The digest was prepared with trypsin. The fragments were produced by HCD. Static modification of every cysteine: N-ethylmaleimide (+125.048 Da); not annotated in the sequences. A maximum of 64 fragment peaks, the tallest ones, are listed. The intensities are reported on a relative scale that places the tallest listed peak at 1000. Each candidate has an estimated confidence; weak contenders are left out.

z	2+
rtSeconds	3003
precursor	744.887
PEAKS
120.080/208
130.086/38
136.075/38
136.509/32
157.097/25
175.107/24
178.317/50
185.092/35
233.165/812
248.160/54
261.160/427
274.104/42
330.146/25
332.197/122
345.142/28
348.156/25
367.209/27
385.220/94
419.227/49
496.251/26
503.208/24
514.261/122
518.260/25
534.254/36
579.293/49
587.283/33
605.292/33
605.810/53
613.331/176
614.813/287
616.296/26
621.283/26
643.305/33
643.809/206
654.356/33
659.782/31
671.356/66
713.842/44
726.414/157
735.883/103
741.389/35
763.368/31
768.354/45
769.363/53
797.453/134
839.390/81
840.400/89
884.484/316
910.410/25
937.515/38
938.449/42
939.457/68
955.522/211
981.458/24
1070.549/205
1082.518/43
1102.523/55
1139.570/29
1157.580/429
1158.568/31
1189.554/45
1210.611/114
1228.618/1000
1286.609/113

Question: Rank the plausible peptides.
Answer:
- FIASDASAIVEHTK | 0.99

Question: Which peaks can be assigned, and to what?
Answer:
120.080: F immonium
130.086: y1-NH3
233.165: a2
248.160: y2
261.160: b2
274.104: internal-ASD
332.197: b3
345.142: internal-ASDA
367.209: y3-H2O
385.220: y3
419.227: b4
496.251: y4-H2O
514.261: y4
534.254: b5
579.293: y11(2+)
587.283: b6-H2O
605.292: b6
605.810: y12-H2O(2+)
613.331: y5
614.813: y12(2+)
671.356: y13(2+)
726.414: y6
735.883: precursor-H2O(2+)
763.368: b8
797.453: y7
884.484: y8
937.515: y9-H2O
955.522: y9
1070.549: y10
1139.570: y11-H2O
1157.580: y11
1210.611: y12-H2O
1228.618: y12

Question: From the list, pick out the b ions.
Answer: b2, b3, b4, b5, b6 and b8.

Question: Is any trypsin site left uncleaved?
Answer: It has none.

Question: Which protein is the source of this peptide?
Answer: D-fructose-6-phosphate amidotransferase (FGENESH: predicted gene_2.173, A0A0K3C8F4, Rhodotorula toruloides), residues 2221 to 2234 (other genes whose proteins hold it: 3).